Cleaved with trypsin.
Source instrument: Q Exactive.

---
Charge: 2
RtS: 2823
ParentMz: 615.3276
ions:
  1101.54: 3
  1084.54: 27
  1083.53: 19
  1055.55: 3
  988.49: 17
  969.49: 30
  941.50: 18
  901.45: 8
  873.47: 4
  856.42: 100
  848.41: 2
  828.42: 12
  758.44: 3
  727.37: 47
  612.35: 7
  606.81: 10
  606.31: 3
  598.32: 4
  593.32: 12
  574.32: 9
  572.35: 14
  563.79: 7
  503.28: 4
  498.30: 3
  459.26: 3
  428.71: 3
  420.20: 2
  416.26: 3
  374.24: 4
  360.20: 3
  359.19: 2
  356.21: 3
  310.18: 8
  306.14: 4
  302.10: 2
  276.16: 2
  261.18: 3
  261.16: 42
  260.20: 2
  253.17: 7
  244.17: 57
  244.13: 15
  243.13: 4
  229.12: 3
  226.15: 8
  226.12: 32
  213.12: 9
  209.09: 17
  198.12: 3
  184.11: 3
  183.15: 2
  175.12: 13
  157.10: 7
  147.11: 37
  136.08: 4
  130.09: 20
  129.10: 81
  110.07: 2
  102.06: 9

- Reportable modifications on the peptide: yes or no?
  None to report.

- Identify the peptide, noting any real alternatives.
  LRDLNDEINK
Probability: 99%

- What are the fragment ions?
  * 102.06 = E immonium
* 129.10 = y1-18
* 130.09 = y1-17
* 147.11 = y1
* 229.12 = int DL
* 243.13 = int EI
* 244.13 = y2-17
* 253.17 = b2-17
* 261.16 = y2
* 374.24 = y3
* 420.20 = b7-17^2+
* 428.71 = b7^2+
* 498.30 = b4
* 503.28 = y4
* 606.81 = precursor-17^2+
* 612.35 = b5
* 727.37 = b6
* 828.42 = a7
* 856.42 = b7
* 941.50 = a8
* 969.49 = b8
* 1055.55 = a9
* 1083.53 = b9
Apparently also in the isolation window: NKDDAIANLEK, 2+, precursor 615.82. Ions: y5 574.32, y7 758.44, y8 873.47, y9 988.49